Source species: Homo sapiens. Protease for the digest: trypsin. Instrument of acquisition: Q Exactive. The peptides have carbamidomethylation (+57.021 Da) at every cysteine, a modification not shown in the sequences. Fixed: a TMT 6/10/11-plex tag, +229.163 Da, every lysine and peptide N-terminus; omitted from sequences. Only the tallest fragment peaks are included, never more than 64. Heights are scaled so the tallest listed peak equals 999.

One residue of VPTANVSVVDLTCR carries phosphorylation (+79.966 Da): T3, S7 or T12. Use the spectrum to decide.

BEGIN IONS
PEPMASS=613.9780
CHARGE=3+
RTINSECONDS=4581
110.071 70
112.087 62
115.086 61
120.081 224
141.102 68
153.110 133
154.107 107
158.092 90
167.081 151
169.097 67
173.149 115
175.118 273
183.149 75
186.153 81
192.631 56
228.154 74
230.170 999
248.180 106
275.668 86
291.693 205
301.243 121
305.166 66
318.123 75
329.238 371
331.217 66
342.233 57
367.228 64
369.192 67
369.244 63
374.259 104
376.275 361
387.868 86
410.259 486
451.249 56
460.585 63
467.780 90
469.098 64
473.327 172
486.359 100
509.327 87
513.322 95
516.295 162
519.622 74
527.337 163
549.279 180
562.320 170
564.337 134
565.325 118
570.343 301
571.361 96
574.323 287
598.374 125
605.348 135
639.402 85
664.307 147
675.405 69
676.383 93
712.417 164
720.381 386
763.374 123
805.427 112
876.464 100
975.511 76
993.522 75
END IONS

Site = S7; peptide = VPTANVS(+79.97)VVDLTCR. S7 accounts for b3 at 527.337, b4 at 598.374 and b5 at 712.417, which T3 cannot do. y4 at 549.279, y5 at 664.307 and y6 at 763.374: consistent with S7, not with T12.

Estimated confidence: 99%
Interpreted peaks: 112.087 = immonium R-NH3 | 158.092 = y1-NH3 | 175.118 = y1 | 230.170 = intact tag | 301.243 = a1 | 318.123 = y2-NH3 | 329.238 = b1 | 509.327 = b3-H2O | 527.337 = b3 | 549.279 = y4 | 598.374 = b4 | 664.307 = y5 | 712.417 = b5 | 763.374 = y6